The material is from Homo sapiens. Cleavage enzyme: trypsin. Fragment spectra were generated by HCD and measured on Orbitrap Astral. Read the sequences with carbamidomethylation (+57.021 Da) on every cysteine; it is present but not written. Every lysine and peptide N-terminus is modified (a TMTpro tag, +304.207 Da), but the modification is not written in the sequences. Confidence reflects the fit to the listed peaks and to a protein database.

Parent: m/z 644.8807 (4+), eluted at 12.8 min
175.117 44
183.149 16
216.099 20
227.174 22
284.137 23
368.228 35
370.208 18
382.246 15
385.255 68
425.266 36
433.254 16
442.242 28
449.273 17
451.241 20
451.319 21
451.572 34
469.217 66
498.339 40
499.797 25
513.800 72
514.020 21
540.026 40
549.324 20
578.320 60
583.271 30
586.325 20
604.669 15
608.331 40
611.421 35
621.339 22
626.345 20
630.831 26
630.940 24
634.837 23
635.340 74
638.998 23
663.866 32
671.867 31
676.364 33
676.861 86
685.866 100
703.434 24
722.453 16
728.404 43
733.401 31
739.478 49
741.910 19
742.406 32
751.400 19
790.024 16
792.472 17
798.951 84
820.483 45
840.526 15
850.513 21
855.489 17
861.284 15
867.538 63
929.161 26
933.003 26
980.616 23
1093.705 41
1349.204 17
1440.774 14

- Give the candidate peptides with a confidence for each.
  CKEENTIILQQLLPLR
Reliability: 0.99
Could also be: none in contention

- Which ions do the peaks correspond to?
  - 685.87: b6(2+)
- 676.86: b6-H2O(2+)
- 798.95: b8(2+)
- 635.34: b5(2+)
- 513.80: b3(2+)
- 385.26: y3
- 867.54: y7
- 578.32: b4(2+)
- 739.48: y6
- 175.12: y1
- 1093.71: y9
- 498.34: y4
- 368.23: y3-NH3
- 611.42: y5
- 742.41: b7(2+)
- 733.40: b7-H2O(2+)
- 980.62: y8
- 227.17: int(II)
- 850.51: y7-NH3
- 216.10: int(NT)
- 370.21: int(LQQ)
- 855.49: b9(2+)
- 449.27: b2(2+)
- 722.45: y6-NH3

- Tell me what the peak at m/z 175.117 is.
  What appears at m/z 175.117 is y1, namely the last residue (R), charge 1+.

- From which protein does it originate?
  Neurolysin, mitochondrial (NLN, Q9BYT8), residues 272 to 287.

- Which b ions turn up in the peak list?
  b2, b3, b4, b5, b6, b7, b8 and b9.